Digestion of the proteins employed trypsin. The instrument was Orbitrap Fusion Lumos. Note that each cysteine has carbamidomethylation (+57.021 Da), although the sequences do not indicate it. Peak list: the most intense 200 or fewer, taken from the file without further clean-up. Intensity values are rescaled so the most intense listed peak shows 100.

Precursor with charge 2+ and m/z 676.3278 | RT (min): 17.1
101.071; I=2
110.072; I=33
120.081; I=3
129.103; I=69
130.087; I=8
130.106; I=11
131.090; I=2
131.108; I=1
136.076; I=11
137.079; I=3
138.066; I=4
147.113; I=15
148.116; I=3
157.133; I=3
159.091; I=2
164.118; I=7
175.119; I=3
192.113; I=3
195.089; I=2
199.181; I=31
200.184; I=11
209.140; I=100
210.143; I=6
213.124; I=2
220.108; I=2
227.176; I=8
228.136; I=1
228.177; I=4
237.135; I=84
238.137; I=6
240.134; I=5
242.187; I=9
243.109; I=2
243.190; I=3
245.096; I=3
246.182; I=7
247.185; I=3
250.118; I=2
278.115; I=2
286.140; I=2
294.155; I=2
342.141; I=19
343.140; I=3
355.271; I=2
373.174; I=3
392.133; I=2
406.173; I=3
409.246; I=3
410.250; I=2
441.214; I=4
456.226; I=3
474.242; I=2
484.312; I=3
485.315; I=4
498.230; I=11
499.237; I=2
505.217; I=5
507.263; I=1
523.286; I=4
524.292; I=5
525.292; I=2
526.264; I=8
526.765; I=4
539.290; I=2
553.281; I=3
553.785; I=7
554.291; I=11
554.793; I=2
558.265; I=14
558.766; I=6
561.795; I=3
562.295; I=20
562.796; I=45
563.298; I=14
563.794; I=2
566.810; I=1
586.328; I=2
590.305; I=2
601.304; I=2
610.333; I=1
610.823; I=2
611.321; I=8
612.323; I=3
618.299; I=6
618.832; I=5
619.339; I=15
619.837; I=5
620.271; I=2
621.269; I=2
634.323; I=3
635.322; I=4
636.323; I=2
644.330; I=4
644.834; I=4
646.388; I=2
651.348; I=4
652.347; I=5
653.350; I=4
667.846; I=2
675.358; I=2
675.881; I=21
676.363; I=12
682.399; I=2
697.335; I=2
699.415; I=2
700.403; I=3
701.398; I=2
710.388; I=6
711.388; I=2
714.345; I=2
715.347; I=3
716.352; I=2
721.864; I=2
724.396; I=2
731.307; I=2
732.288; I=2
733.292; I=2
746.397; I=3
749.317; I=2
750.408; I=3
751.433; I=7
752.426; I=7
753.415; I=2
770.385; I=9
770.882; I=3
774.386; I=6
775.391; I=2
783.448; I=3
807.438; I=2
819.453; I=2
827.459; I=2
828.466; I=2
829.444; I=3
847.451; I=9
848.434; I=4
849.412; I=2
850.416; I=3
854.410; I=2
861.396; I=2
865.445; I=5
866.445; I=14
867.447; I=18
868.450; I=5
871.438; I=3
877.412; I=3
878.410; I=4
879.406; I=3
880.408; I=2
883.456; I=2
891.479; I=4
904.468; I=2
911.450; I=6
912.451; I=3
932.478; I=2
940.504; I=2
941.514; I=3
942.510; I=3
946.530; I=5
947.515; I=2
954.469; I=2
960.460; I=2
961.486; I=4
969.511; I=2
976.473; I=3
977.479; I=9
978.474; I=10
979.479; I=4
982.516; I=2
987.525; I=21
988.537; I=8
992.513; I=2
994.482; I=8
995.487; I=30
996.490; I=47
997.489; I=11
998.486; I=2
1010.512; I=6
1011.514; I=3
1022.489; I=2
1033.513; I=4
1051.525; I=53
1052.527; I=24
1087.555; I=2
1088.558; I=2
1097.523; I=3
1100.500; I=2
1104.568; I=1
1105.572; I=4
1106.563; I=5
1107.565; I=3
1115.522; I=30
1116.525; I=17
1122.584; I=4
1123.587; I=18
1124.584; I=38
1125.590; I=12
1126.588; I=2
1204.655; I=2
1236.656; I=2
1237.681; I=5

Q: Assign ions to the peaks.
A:
209.140: a2
237.135: b2
1051.525: y10-CH4SO
110.072: Imm-H
1115.522: y10
1052.527: y10-CH4SO isotope
342.141: y3
1116.525: y10 isotope
558.265: y10 2+
498.230: y5
847.451: b8-CH4SO
611.321: y6
526.264: y10-CH4SO 2+
1010.512: b9
210.143: a2 isotope
911.450: b8
238.137: b2 isotope
558.766: y10 2+ isotope
618.299: int PM[Oxidation]M[Oxidation]LI
505.217: int PM[Oxidation]M[Oxidation]L
644.330: p-CH4SO 2+
441.214: y4
526.765: y10-CH4SO 2+ isotope
644.834: p-CH4SO 2+ isotope
871.438: y8
1097.523: y10-H2O
912.451: b8 isotope
612.323: y6 isotope
1011.514: b9 isotope
456.226: b8 2+
343.140: y3 isotope
807.438: y8-CH4SO
724.396: y7
392.133: int PM[Oxidation]M[Oxidation]
883.456: a8
992.513: b9-H2O
294.155: int GVH
954.469: y9-CH4SO
499.237: y5 isotope
982.516: a9

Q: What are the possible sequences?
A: {"HVPM[Oxidation]M[Oxidation]LIGVHGE": "99%"}
Likely co-fragmented peptide: ILKEDVQNYVK [z=2] - y1 147.113, b2 227.176, y2 246.182, b3 355.271, y3 409.246, b4 484.312, y4 523.286, y5 651.348, y7 865.445, b8 940.504, y8 994.482, y9 1122.584